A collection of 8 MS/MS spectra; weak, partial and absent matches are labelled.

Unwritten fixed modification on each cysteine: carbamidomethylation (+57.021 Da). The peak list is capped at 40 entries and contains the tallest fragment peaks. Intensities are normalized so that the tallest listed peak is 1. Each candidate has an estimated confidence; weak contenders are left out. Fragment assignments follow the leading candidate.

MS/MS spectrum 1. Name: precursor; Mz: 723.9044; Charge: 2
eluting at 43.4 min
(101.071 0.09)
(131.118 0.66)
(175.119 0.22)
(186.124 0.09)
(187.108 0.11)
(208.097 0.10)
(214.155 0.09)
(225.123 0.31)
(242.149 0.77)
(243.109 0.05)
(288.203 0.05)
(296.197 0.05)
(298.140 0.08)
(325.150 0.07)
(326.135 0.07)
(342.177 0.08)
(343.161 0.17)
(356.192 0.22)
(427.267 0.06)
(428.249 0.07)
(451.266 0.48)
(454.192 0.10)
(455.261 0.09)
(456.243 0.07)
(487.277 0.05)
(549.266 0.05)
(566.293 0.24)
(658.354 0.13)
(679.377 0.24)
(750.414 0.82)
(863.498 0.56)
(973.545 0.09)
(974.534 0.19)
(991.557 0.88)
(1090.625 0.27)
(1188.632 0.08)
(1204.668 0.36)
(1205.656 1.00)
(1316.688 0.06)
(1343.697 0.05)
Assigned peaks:
175.119  y(1)+
288.203  y(2)+
451.266  y(3)+
566.293  y(4)+
679.377  y(5)+
750.414  y(6)+
863.498  y(7)+
991.557  y(8)+
1090.625  y(9)+
1204.668  y(10)+
242.149  b(2)+
356.192  b(3)+
455.261  b(4)+
549.266  y(4)-NH3+
973.545  y(8)-H2O+
974.534  y(8)-NH3+
487.277  y(8)-H2O++
658.354  y(11)-NH3++
225.123  b(2)-NH3+
214.155  a(2)+
427.267  a(4)+
243.109  int(QN)
342.177  int(QNV)
101.071  imm. Q
Ranked matches: {"LQNVQIALDYLR via the M+1 peak": "75%", "LQN[Deamidated]VQIALDYLR": "15%"}
Protein's organism: Homo sapiens
Measured neutral mass: 1445.794 Da (M+1 peak)

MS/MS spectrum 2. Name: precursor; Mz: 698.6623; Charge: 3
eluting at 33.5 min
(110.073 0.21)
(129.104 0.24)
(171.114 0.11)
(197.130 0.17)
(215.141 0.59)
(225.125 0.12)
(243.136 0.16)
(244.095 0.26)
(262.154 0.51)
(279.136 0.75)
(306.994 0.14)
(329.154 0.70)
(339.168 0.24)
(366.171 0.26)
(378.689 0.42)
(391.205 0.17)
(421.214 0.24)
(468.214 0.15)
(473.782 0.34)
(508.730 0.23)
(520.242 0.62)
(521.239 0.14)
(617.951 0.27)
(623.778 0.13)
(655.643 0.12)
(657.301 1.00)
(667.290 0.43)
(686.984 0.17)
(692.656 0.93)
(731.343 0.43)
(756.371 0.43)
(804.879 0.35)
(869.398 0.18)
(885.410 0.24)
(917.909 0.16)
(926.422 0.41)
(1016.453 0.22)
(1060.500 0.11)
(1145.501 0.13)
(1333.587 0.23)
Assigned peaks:
262.154  y(2)+
1016.453  y(8)+
508.730  y(8)++
1145.501  y(9)+
623.778  y(10)++
1333.587  y(11)+
667.290  y(11)++
731.343  y(12)++
804.879  y(13)++
869.398  y(14)++
926.422  y(15)++
617.951  y(15)+++
655.643  y(16)+++
243.136  b(2)+
917.909  y(15)-NH3++
225.125  b(2)-H2O+
339.168  b(3)-H2O+
1060.500  b(9)-H2O+
215.141  a(2)+
692.656  parent-H2O+++
366.171  int(EVH)
110.073  imm. H
Ranked matches: {"ELNEFKSTEM[Oxidation]EVHELSR": "90%"}
Protein's organism: Homo sapiens
Measured neutral mass: 2092.965 Da

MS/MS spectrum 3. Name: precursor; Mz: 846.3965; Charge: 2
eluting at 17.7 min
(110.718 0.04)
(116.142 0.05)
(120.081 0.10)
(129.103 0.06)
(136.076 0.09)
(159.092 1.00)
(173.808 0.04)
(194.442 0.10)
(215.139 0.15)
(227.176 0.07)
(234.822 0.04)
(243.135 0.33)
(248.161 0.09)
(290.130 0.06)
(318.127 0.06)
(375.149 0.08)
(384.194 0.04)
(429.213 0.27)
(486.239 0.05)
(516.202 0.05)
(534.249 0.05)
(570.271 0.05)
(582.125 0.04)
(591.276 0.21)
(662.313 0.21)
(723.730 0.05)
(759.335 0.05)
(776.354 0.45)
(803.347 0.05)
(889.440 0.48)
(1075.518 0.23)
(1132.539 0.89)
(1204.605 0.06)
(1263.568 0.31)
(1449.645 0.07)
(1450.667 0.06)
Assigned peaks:
248.161  y(2)+
534.249  y(5)+
591.276  y(6)+
662.313  y(7)+
776.354  y(8)+
889.440  y(9)+
1075.518  y(10)+
1132.539  y(11)+
1263.568  y(12)+
1449.645  y(13)+
243.135  b(2)+
429.213  b(3)+
803.347  b(6)+
129.103  y(1)-H2O+
759.335  y(8)-NH3+
215.139  a(2)+
290.130  int(WM-CO)
318.127  int(WM)
375.149  int(WMG)
159.092  imm. W
Ranked matches: {"LEWMGWINAGN[Deamidated]GNTK": "75%", "LEWMGWINAGNGN[Deamidated]TK": "20%"}
Protein's organism: Homo sapiens
Measured neutral mass: 1690.778 Da

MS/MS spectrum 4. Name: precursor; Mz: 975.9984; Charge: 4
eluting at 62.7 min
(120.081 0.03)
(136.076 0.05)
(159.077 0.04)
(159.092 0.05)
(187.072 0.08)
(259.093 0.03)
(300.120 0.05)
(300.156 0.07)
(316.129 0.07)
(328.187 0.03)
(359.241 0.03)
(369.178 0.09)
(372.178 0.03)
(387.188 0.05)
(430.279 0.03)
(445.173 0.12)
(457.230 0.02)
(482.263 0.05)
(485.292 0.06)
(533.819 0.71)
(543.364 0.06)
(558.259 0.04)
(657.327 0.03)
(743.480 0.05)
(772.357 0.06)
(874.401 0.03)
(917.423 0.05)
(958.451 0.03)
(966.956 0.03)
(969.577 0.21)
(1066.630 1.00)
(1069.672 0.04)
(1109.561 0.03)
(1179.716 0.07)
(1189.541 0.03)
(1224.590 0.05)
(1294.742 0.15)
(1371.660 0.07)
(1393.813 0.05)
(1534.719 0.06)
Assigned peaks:
359.241  y(3)+
430.279  y(4)+
543.364  y(5)+
743.480  y(7)+
969.577  y(9)+
485.292  y(9)++
1066.630  y(10)+
533.819  y(10)++
1179.716  y(11)+
1294.742  y(12)+
1393.813  y(13)+
187.072  b(2)+
300.156  b(3)+
387.188  b(4)+
1109.561  b(11)+
1224.590  b(12)+
1371.660  b(13)+
1534.719  b(14)+
369.178  b(4)-H2O+
482.263  b(5)-H2O+
874.401  b(16)-NH3++
917.423  b(17)-H2O++
966.956  b(18)-H2O++
1189.541  b(21)-NH3++
159.077  a(2)+
259.093  int(EE)
316.129  int(WE)
328.187  int(LVD)
372.178  int(EEL)
445.173  int(WEE)
457.230  int(ELVD)
558.259  int(WEEL)
120.081  imm. F
136.076  imm. Y
159.092  imm. W
Ranked matches: {"DALSISNAHTVDFYTESVWEELVDLPPETVLAALR": "90%"}
Protein's organism: Homo sapiens
Measured neutral mass: 3899.964 Da

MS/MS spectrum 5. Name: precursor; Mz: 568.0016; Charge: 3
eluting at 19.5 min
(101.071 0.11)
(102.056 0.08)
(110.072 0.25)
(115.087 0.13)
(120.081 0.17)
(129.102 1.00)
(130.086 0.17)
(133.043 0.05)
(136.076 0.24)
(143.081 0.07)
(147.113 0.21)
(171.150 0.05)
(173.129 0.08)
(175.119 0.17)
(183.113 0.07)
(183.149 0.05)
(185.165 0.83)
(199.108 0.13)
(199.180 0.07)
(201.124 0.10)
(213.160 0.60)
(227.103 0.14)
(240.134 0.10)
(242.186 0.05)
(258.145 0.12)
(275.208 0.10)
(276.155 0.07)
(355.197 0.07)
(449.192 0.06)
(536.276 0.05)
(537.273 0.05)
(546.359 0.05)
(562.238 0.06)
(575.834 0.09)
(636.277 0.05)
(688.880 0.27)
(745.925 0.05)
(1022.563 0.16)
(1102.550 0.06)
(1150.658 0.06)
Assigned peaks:
147.113  y(1)+
275.208  y(2)+
546.359  y(5)+
1022.563  y(9)+
1150.658  y(10)+
575.834  y(10)++
688.880  y(12)++
213.160  b(2)+
129.102  y(1)-H2O+
130.086  y(1)-NH3+
185.165  a(2)+
199.108  int(PE-CO)
227.103  int(PE)
240.134  int(EK-H2O)
242.186  int(LK)
258.145  int(EK)
355.197  int(PEK)
101.071  imm. Q
102.056  imm. E
120.081  imm. F
Ranked matches: {"VIIPEKSQNFSALKK": "99%"}
Protein's organism: Homo sapiens
Measured neutral mass: 1700.983 Da

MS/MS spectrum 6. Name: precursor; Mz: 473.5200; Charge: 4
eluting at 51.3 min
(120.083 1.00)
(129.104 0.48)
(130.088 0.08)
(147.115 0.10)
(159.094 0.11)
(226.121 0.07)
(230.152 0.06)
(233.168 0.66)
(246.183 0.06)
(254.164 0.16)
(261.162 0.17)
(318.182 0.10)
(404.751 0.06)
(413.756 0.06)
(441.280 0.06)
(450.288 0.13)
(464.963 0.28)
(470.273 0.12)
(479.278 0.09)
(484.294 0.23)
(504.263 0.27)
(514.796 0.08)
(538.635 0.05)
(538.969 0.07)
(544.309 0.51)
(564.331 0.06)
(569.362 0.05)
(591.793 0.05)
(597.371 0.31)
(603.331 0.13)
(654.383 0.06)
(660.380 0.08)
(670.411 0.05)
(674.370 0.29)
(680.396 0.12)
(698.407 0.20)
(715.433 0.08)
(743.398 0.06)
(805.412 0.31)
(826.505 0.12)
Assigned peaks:
147.115  y(1)+
318.182  y(3)+
504.263  y(4)+
603.331  y(5)+
674.370  y(6)+
805.412  y(7)+
261.162  b(2)+
544.309  b(14)+++
129.104  y(1)-H2O+
130.088  y(1)-NH3+
233.168  a(2)+
230.152  int(TK)
254.164  int(PR)
450.288  int(PRPV)
698.407  int(PRPVFT)
120.083  imm. F
159.094  imm. W
Ranked matches: {"FLPRPVFTKMAVWGNK": "99%"}
Protein's organism: Homo sapiens
Measured neutral mass: 1890.051 Da

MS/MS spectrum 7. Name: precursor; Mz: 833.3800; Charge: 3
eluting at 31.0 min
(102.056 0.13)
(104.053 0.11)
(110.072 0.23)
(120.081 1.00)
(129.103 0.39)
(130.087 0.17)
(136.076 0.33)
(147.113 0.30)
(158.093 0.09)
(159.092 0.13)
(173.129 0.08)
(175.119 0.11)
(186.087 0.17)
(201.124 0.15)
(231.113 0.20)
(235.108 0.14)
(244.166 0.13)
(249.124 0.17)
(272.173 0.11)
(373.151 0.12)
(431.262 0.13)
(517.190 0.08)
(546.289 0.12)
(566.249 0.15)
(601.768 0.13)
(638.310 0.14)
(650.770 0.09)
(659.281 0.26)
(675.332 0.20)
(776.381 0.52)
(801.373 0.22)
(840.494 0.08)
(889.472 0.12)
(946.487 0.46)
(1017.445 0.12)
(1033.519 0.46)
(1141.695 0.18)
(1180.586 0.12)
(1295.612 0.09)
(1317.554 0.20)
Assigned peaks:
147.113  y(1)+
431.262  y(4)+
546.289  y(5)+
675.332  y(6)+
776.381  y(7)+
889.472  y(8)+
946.487  y(9)+
1033.519  y(10)+
1180.586  y(11)+
1295.612  y(12)+
638.310  b(6)+
801.373  b(7)+
1017.445  b(9)+
566.249  b(10)++
601.768  b(11)++
1317.554  b(12)+
659.281  b(12)++
129.103  y(1)-H2O+
130.087  y(1)-NH3+
650.770  b(12)-NH3++
158.093  int(NA-CO)
186.087  int(NA)
235.108  int(AY)
102.056  imm. E
104.053  imm. M
110.072  imm. H
120.081  imm. F
136.076  imm. Y
Ranked matches: {"MGIQHAYSENADFSGLTEDNGLK via the M+1 peak": "90%"}
Protein's organism: Homo sapiens
Measured neutral mass: 2497.118 Da (M+1 peak)

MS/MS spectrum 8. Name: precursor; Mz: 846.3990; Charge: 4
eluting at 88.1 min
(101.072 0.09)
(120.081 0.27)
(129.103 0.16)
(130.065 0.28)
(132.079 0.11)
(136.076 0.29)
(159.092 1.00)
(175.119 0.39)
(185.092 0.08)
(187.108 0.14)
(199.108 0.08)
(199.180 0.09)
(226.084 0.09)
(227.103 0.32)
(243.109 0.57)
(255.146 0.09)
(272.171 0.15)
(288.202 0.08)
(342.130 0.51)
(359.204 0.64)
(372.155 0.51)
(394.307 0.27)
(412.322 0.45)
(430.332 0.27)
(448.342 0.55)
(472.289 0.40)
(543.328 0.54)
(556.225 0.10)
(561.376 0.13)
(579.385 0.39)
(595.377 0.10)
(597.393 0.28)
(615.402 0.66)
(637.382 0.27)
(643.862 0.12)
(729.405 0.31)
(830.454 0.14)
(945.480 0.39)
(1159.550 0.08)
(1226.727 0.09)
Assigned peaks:
175.119  y(1)+
272.171  y(2)+
359.204  y(3)+
472.289  y(4)+
543.328  y(5)+
729.405  y(6)+
830.454  y(7)+
945.480  y(8)+
243.109  b(2)+
372.155  b(3)+
255.146  y(2)-NH3+
226.084  b(2)-NH3+
185.092  int(SP)
199.108  int(PE-CO)
227.103  int(PE)
342.130  int(DPE)
556.225  int(PEDVD)
101.072  imm. Q
120.081  imm. F
159.092  imm. W
Ranked matches: {"NQEIPHKGAFCDLVWSDPEDVDTWAISPR": "90%"}
Protein's organism: Homo sapiens
Measured neutral mass: 3381.567 Da

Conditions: Source organism: Homo sapiens. Proteins were proteolysed with trypsin. Fragmented using HCD.